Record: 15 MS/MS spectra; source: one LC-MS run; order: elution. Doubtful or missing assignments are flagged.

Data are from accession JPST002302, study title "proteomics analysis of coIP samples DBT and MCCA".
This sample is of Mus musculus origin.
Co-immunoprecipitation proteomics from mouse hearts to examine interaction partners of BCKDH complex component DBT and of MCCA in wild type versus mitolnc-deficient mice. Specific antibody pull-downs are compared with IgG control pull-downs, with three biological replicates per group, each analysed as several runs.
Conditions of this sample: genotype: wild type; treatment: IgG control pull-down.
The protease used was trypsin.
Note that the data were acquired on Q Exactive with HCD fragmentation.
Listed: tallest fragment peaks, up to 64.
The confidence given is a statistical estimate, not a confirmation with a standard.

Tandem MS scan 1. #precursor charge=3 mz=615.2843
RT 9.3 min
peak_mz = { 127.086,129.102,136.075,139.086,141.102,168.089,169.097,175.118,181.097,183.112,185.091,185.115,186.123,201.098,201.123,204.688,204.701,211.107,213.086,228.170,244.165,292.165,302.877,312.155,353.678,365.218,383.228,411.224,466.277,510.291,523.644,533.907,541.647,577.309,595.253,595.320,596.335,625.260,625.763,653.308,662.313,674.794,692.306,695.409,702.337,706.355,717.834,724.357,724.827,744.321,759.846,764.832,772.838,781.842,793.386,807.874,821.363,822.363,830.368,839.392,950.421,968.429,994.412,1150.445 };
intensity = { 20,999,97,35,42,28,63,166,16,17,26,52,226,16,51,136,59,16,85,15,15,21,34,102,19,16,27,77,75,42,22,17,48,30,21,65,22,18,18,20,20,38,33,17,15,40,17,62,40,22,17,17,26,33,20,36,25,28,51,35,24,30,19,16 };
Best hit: GKPDVVVKEDEEYKR with an iron(III) ion in place of three protons (+52.911 Da) (unlocalised) (prob. 90%)
Source protein: Acetyl-CoA acetyltransferase, mitochondrial (Acat1, Q8QZT1)
Species: Mus musculus
Observed mass: 1842.831 Da
Matched peaks:
* 136.075 = imm(Y)
* 169.097 = b2-17
* 175.118 = y1
* 186.123 = b2
* 312.155 = internal-PDV
* 353.678 = y5-18^2
* 411.224 = internal-PDVV
* 466.277 = y3
* 510.291 = internal-PDVVV
* 577.309 = y4-18
* 595.320 = y4
* 596.335 = b6
* 625.260 = b11^2
* 625.763 = b11^2 iso1
* 695.409 = b7
* 706.355 = y5-18
* 724.357 = y5
* 772.838 = y12-17^2
* 821.363 = y6-18
* 822.363 = y6-17
* 839.392 = y6

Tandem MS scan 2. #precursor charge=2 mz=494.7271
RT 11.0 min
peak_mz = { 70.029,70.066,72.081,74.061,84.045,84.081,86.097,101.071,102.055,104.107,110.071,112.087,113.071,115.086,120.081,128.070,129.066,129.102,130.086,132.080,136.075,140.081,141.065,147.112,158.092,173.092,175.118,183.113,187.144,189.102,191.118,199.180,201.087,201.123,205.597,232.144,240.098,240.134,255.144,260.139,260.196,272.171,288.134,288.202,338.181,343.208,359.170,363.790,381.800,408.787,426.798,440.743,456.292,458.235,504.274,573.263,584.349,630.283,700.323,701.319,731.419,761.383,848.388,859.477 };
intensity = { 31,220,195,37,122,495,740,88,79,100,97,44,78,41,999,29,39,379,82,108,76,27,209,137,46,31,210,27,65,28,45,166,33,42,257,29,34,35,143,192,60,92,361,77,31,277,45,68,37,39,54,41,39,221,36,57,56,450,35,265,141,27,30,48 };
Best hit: (+26)-AGFGGDDAPR (prob. 55%)
Observed mass: 987.440 Da
Matched peaks:
* 70.066 = imm(P)
* 112.087 = imm(R-17)
* 120.081 = imm(F)
* 158.092 = y1-17
* 175.118 = y1
* 255.144 = y2-17
* 272.171 = y2
* 343.208 = y3
* 359.170 = b4
* 458.235 = y4
* 573.263 = y5
* 630.283 = y6

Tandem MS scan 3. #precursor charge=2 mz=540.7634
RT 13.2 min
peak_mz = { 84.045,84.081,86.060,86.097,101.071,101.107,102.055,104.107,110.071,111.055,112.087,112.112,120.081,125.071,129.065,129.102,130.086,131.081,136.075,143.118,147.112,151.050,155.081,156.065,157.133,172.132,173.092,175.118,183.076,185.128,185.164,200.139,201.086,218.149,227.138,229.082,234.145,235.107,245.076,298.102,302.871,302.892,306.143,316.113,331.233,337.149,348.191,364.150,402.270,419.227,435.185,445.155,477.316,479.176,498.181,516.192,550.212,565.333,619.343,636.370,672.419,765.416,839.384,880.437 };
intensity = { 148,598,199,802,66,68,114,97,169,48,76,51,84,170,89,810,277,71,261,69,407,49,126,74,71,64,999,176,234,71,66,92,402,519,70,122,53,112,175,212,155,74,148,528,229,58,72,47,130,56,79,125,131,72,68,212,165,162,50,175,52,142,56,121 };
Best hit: (+26)-SSDEAYAIAK (prob. 90%)
Source protein: Succinate--CoA ligase [ADP-forming] subunit beta, mitochondrial (Sucla2, Q9Z2I9)
Species: Mus musculus
Observed mass: 1079.512 Da
Order not shown by the fragments: S1-S2
Matched peaks:
* 84.045 = imm(E-18)
* 84.081 = imm(K-17)
* 86.060 = a1
* 86.097 = imm(L/I)
* 101.107 = imm(K)
* 102.055 = imm(E)
* 129.102 = y1-18
* 130.086 = y1-17
* 136.075 = imm(Y)
* 147.112 = y1
* 157.133 = internal-AI-28
* 173.092 = a2
* 183.076 = b2-18
* 185.128 = internal-AI
* 200.139 = y2-18
* 201.086 = b2
* 218.149 = y2
* 235.107 = internal-AY
* 245.076 = internal-DE
* 298.102 = b3-18
* 306.143 = internal-AYA
* 316.113 = b3
* 331.233 = y3
* 348.191 = internal-YAI
* 364.150 = internal-EAY
* 402.270 = y4
* 419.227 = internal-AYAI
* 435.185 = internal-EAYA
* 445.155 = b4
* 479.176 = internal-DEAY
* 498.181 = b5-18
* 516.192 = b5
* 565.333 = y5
* 619.343 = y6-17
* 636.370 = y6
* 765.416 = y7
* 880.437 = y8

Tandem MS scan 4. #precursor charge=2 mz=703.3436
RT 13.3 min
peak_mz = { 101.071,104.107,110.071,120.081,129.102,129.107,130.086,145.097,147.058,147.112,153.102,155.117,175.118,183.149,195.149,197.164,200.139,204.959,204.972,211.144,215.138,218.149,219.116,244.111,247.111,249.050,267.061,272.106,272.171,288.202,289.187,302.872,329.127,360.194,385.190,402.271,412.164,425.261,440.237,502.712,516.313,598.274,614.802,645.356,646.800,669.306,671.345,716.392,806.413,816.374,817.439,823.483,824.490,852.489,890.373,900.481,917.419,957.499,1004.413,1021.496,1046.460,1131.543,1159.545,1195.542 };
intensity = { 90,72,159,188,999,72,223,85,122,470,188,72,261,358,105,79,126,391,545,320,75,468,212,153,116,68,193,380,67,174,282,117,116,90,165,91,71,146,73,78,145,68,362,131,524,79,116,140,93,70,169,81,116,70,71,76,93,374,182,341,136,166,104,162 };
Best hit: none found
Observed mass: 1404.673 Da

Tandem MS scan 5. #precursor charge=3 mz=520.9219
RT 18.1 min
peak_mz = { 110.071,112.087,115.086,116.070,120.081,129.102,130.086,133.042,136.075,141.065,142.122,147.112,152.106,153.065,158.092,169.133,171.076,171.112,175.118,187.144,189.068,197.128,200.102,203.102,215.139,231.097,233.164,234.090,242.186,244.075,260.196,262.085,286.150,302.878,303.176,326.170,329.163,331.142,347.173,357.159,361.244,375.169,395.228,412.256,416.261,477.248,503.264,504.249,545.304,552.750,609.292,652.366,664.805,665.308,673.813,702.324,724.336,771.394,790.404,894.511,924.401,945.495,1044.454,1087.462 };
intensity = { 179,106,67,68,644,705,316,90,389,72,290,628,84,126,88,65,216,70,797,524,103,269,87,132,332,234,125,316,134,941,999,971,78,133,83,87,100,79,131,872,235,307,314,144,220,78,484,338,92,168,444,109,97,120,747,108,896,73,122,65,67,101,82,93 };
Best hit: ITEIYEGTSEIQR with a sodium ion in place of a proton (+21.982 Da); the site is not settled (prob. 90%)
Source protein: Short-chain specific acyl-CoA dehydrogenase, mitochondrial (Acads, Q07417)
Species: Mus musculus
Observed mass: 1559.744 Da
Matched peaks:
* 112.087 = imm(R-17)
* 136.075 = imm(Y)
* 158.092 = y1-17
* 175.118 = y1
* 187.144 = a2
* 197.128 = b2-18
* 215.139 = b2
* 286.150 = y2-17
* 303.176 = y2
* 326.170 = b3-18
* 416.261 = y3
* 545.304 = y4
* 552.750 = y9^2
* 609.292 = y10^2
* 664.805 = y11-18^2
* 665.308 = y11-18^2 iso1
* 673.813 = y11^2
* 724.336 = y12^2
* 790.404 = y7
* 924.401 = y8-17
* 1087.462 = y9-17

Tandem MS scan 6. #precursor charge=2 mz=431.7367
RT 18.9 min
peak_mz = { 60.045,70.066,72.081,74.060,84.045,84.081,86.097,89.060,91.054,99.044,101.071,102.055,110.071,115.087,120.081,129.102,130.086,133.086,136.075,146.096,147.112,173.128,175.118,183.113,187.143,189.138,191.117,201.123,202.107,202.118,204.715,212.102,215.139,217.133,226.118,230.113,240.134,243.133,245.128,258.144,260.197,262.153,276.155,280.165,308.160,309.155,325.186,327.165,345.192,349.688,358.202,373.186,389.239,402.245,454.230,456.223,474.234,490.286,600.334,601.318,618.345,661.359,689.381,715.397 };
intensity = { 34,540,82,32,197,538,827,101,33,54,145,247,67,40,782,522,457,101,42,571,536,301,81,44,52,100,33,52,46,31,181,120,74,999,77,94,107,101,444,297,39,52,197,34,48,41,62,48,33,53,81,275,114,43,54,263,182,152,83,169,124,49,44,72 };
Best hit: (+26)-FAQTLEK (prob. 85%)
Source protein: Isocitrate dehydrogenase [NADP], mitochondrial (Idh2, P54071)
Species: Mus musculus
Observed mass: 861.459 Da
Order not shown by the fragments: none
Matched peaks:
* 74.060 = imm(T)
* 84.045 = imm(E-18)
* 84.081 = imm(K-17)
* 86.097 = imm(L/I)
* 101.071 = imm(Q)
* 102.055 = imm(E)
* 120.081 = imm(F)
* 129.102 = y1-18
* 130.086 = y1-17
* 146.096 = a1
* 147.112 = y1
* 187.143 = internal-TL-28
* 202.118 = internal-QT-28
* 212.102 = internal-QT-18
* 215.139 = internal-TL
* 217.133 = a2
* 230.113 = internal-QT
* 243.133 = internal-LE
* 245.128 = b2
* 258.144 = y2-18
* 276.155 = y2
* 345.192 = y6^2
* 373.186 = b3
* 389.239 = y3
* 456.223 = b4-18
* 474.234 = b4
* 490.286 = y4
* 600.334 = y5-18
* 601.318 = y5-17
* 618.345 = y5
* 689.381 = y6

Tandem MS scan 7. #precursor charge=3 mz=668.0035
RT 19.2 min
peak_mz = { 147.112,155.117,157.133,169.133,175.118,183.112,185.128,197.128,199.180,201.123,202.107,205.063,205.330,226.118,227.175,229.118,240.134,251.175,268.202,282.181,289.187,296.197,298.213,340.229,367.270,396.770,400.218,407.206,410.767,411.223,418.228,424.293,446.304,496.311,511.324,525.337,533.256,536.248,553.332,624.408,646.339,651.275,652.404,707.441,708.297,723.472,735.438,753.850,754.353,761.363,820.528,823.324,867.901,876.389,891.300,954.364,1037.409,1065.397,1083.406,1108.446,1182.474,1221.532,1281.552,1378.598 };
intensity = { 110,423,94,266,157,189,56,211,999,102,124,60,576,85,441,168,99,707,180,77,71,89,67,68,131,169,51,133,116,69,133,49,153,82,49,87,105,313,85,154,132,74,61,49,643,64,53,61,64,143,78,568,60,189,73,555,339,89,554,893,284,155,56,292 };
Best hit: (+26)-IKVEKPVVEMDGDEMTR (prob. 85%)
Source protein: Isocitrate dehydrogenase [NADP], mitochondrial (Idh2, P54071)
Species: Mus musculus
Observed mass: 2000.989 Da
Order not shown by the fragments: I1-K2, M15-T16
Matched peaks:
* 169.133 = internal-PV-28
* 175.118 = y1
* 197.128 = internal-PV
* 201.123 = internal-VE-28
* 229.118 = internal-VE
* 251.175 = b2-17
* 268.202 = b2
* 296.197 = internal-PVV
* 367.270 = b3
* 407.206 = y3
* 410.767 = b7^2
* 424.293 = internal-KPVV
* 496.311 = b4
* 536.248 = y4
* 624.408 = b5
* 651.275 = y5
* 708.297 = y6
* 753.850 = y13^2
* 754.353 = y13^2 iso1
* 820.528 = b7
* 823.324 = y7
* 867.901 = y15^2
* 954.364 = y8
* 1065.397 = y9-18
* 1083.406 = y9
* 1182.474 = y10
* 1281.552 = y11
* 1378.598 = y12

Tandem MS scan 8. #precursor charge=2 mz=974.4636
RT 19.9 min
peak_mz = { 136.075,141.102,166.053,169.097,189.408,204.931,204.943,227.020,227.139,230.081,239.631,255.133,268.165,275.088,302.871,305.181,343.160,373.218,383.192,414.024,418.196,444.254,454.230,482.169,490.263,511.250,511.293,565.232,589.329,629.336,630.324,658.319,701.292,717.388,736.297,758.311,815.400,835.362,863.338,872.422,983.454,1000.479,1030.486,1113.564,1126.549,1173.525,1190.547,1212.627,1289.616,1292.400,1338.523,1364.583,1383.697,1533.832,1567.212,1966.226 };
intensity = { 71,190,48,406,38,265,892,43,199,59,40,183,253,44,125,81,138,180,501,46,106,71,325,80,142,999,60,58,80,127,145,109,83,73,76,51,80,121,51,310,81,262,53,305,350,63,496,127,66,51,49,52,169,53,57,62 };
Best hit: (+26)-EVYM(ox)GNVIQGGEGQAPTR (prob. 90%)
Source protein: Acetyl-CoA acetyltransferase, mitochondrial (Acat1, Q8QZT1)
Species: Mus musculus
Observed mass: 1946.913 Da
Order not shown by the fragments: E1-V2, G5-N6, G13-Q14, P16-R18
Matched peaks:
* 136.075 = imm(Y)
* 227.139 = a2
* 255.133 = b2
* 373.218 = y3
* 418.196 = b3
* 444.254 = y4
* 482.169 = internal-YM(ox)GN
* 565.232 = b4
* 629.336 = y6
* 736.297 = b6
* 815.400 = y8
* 835.362 = b7
* 872.422 = y9
* 983.454 = y10-17
* 1000.479 = y10
* 1113.564 = y11
* 1126.549 = b11-64
* 1173.525 = b11-17
* 1190.547 = b11
* 1212.627 = y12
* 1383.697 = y14

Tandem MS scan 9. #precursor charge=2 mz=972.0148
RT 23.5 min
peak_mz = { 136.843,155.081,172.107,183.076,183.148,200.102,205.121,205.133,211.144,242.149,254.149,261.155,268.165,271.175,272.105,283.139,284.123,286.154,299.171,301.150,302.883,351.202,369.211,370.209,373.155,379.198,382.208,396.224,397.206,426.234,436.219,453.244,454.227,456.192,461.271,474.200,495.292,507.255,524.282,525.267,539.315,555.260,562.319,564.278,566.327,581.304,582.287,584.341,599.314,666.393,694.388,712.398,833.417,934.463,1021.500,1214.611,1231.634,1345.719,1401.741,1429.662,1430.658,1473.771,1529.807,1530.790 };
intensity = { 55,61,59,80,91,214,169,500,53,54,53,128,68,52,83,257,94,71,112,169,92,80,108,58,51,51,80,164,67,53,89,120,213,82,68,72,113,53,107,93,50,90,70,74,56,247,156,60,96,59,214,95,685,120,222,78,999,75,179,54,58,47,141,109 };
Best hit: QATLGAGLPISTPC(pam)TTVNK (prob. 75%)
Observed mass: 1942.015 Da
Matched peaks:
* 172.107 = a2
* 183.076 = b2-17
* 183.148 = internal-LP-28
* 200.102 = b2
* 211.144 = internal-LP
* 242.149 = internal-LGA
* 261.155 = y2
* 268.165 = internal-GLP
* 272.105 = internal-PC(pam)
* 283.139 = b3-18
* 284.123 = b3-17
* 299.171 = internal-LGAG
* 301.150 = b3
* 373.155 = internal-TPC(pam)
* 396.224 = b4-18
* 397.206 = b4-17
* 453.244 = b5-18
* 454.227 = b5-17
* 461.271 = y4
* 474.200 = internal-TPC(pam)T
* 524.282 = b6-18
* 525.267 = b6-17
* 562.319 = y5
* 581.304 = b7-18
* 582.287 = b7-17
* 599.314 = b7
* 694.388 = b8-18
* 712.398 = b8
* 833.417 = y7
* 934.463 = y8
* 1021.500 = y9
* 1214.611 = y11-17
* 1231.634 = y11
* 1401.741 = y13
* 1529.807 = y15

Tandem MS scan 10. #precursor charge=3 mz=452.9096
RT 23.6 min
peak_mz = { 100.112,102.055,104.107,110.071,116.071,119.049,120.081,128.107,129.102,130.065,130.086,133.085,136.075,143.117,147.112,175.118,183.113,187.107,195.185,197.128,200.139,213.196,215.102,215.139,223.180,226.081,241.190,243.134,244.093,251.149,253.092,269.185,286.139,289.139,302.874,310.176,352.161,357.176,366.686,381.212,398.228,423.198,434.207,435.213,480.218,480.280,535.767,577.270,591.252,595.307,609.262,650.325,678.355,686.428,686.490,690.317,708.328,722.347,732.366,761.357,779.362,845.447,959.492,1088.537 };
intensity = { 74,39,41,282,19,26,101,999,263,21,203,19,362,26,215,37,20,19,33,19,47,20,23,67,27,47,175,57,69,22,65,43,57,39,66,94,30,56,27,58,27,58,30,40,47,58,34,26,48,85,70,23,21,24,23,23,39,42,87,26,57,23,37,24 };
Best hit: (ac)-IIENLHDVAYK (prob. 85%)
Source protein: Cytochrome b-c1 complex subunit 2, mitochondrial (Uqcrc2, Q9DB77)
Species: Mus musculus
Observed mass: 1355.707 Da
Order not shown by the fragments: I1-I2
Matched peaks:
* 102.055 = imm(E)
* 110.071 = imm(H)
* 128.107 = a1
* 129.102 = y1-18
* 130.086 = y1-17
* 136.075 = imm(Y)
* 147.112 = y1
* 187.107 = internal-DV-28
* 215.102 = internal-DV
* 215.139 = internal-IE-28
* 226.081 = internal-EN-18
* 241.190 = a2
* 243.134 = internal-IE
* 244.093 = internal-EN
* 251.149 = internal-LH
* 253.092 = internal-HD
* 269.185 = b2
* 286.139 = internal-DVA
* 310.176 = y2
* 352.161 = internal-HDV
* 357.176 = internal-IEN
* 366.686 = y6^2
* 381.212 = y3
* 398.228 = b3
* 423.198 = internal-HDVA
* 480.218 = internal-NLHD
* 480.280 = y4
* 535.767 = y9-18^2
* 595.307 = y5
* 732.366 = y6
* 845.447 = y7
* 959.492 = y8
* 1088.537 = y9

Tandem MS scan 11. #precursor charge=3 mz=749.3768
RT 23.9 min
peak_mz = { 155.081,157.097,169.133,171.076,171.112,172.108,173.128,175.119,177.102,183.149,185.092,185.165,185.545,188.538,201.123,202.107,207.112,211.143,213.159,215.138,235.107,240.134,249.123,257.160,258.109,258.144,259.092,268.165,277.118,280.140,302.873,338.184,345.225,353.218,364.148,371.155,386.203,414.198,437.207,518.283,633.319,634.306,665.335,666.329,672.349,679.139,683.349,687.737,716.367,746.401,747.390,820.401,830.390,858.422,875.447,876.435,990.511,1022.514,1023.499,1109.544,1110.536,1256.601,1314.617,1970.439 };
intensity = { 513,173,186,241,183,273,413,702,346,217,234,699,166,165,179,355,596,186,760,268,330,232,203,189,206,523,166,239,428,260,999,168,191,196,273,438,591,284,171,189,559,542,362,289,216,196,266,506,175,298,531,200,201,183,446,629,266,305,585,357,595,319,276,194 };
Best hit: AAHKQEPGLGFSFELTEQ(deam)QK (prob. 45%); alternatively AAHKQEPGLGFSFELTEQQK as its M+1 isotope (prob. 20%); alternatively AAHKQEPGLGFSFELTEQQ(deam)K (prob. 5%)
Observed mass: 2245.109 Da
Matched peaks, assuming the first:
* 257.160 = y2-18
* 258.144 = y2-17
* 268.165 = internal-PGL
* 280.140 = b3
* 364.148 = internal-SFE
* 386.203 = y3-18
* 518.283 = b5-18
* 634.306 = y5
* 665.335 = b6
* 747.390 = y6
* 858.422 = y7-18
* 876.435 = y7
* 1023.499 = y8
* 1110.536 = y9
* 1314.617 = y11

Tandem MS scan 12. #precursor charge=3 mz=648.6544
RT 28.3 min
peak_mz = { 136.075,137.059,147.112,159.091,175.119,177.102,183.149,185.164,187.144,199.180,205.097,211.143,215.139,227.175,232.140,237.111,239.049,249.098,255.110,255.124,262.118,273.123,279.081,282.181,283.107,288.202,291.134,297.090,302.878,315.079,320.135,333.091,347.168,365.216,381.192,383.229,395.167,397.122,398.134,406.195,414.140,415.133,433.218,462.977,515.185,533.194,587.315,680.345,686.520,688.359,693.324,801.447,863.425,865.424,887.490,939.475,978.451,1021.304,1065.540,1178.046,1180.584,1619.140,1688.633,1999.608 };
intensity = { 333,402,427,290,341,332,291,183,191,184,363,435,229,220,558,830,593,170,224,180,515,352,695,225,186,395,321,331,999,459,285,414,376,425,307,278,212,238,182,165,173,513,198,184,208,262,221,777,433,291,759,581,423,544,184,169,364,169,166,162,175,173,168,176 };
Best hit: FGGFVAWNSLGQPHVN(deam)GR (prob. 90%)
Source protein: Protein phosphatase Mn(2+)-dependent 1K (Ppm1k, Q8BXN7)
Species: Mus musculus
Observed mass: 1942.941 Da
Order not shown by the fragments: F1-G2, F4-N8, S9-L10, G11-Q12, P13-V15
Matched peaks:
* 159.091 = imm(W)
* 175.119 = y1
* 177.102 = a2
* 205.097 = b2
* 232.140 = y2
* 262.118 = b3
* 347.168 = y3
* 433.218 = y8^2
* 680.345 = y6
* 865.424 = y8
* 1065.540 = y10

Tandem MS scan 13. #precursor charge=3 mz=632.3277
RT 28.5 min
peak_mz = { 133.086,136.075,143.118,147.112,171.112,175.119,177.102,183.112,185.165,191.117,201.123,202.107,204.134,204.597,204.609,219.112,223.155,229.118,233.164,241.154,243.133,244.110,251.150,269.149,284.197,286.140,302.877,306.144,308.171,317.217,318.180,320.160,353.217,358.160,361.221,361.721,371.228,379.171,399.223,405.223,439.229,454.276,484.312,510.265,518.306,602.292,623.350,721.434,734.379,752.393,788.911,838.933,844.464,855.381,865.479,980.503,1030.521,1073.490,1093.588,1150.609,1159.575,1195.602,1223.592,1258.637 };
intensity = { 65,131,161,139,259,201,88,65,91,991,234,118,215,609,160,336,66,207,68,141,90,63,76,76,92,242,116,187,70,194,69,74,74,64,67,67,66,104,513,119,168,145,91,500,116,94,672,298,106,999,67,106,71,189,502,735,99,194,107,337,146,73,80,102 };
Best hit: AFTGFIVEADTPGIHIGK and a sodium ion in place of a proton (+21.982 Da), position not fixed by the fragments (prob. 90%)
Source protein: Medium-chain specific acyl-CoA dehydrogenase, mitochondrial (Acadm, P45952)
Species: Mus musculus
Observed mass: 1893.961 Da
Matched peaks:
* 147.112 = y1
* 191.117 = a2
* 204.134 = y2
* 219.112 = b2
* 306.144 = internal-FTG
* 308.171 = internal-GIH
* 317.217 = y3
* 318.180 = internal-GFI
* 320.160 = b3
* 361.221 = y7^2
* 405.223 = internal-PGIH
* 454.276 = y4
* 518.306 = internal-PGIHI
* 721.434 = y7
* 838.933 = y16^2
* 1030.521 = y10
* 1073.490 = b10
* 1159.575 = y11
* 1258.637 = y12

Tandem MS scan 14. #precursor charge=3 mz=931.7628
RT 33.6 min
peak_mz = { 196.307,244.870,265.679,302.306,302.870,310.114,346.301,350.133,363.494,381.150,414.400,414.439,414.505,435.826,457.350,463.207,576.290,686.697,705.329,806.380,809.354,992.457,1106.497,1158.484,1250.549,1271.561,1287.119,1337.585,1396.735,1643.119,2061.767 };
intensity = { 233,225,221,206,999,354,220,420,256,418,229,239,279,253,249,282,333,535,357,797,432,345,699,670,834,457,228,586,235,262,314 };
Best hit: GHDAPM(ox)IAYDALLASGSNWTELC(cam)QR as its M+1 isotope (prob. 85%); alternatively GHDAP(ox)MIAYDALLASGSNWTELC(cam)QR as its M+1 isotope (prob. 10%)
Too few site-determining ions to place the modification firmly.
Source protein: Inactive ADP-ribosyltransferase ARH2 (Adprhl1, Q8BGK2)
Species: Mus musculus
Observed mass: 2792.267 Da (M+1 peak)
Order not shown by the fragments: G1-D3, P5-A8, Y9-A11, L13-A14, G16-S17, C23-R25
Matched peaks, assuming the first:
* 310.114 = b3
* 350.133 = internal-AYD
* 381.150 = b4
* 463.207 = y3
* 576.290 = y4
* 705.329 = y5
* 806.380 = y6
* 809.354 = b8
* 992.457 = y7
* 1106.497 = y8
* 1158.484 = b11
* 1250.549 = y10
* 1271.561 = b12
* 1337.585 = y11

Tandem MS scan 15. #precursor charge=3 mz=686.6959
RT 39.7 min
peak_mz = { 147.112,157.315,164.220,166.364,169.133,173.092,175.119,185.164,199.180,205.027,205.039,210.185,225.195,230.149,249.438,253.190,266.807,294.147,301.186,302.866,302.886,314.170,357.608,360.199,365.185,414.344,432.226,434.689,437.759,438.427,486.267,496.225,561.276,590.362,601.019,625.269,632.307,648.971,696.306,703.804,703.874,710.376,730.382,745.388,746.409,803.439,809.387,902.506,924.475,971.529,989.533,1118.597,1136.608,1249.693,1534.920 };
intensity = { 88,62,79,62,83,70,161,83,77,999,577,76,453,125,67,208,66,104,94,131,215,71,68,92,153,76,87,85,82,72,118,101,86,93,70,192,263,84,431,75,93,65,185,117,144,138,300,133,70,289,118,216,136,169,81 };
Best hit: (+26)-LLVEHQGVSFLLAEMAM(ox)K (prob. 85%)
Source protein: Medium-chain specific acyl-CoA dehydrogenase, mitochondrial (Acadm, P45952)
Species: Mus musculus
Observed mass: 2057.066 Da
Order not shown by the fragments: L1-L2, V3-G7
Matched peaks:
* 147.112 = y1
* 225.195 = a2
* 230.149 = y2-64
* 253.190 = b2
* 294.147 = y2
* 301.186 = y3-64
* 314.170 = internal-LAE
* 365.185 = y3
* 432.226 = y4-64
* 486.267 = b9-18^2
* 496.225 = y4
* 625.269 = y5
* 632.307 = y6-64
* 696.306 = y6
* 745.388 = y7-64
* 803.439 = b7
* 809.387 = y7
* 902.506 = b8
* 971.529 = b9-18
* 989.533 = b9
* 1118.597 = b10-18
* 1136.608 = b10
* 1249.693 = b11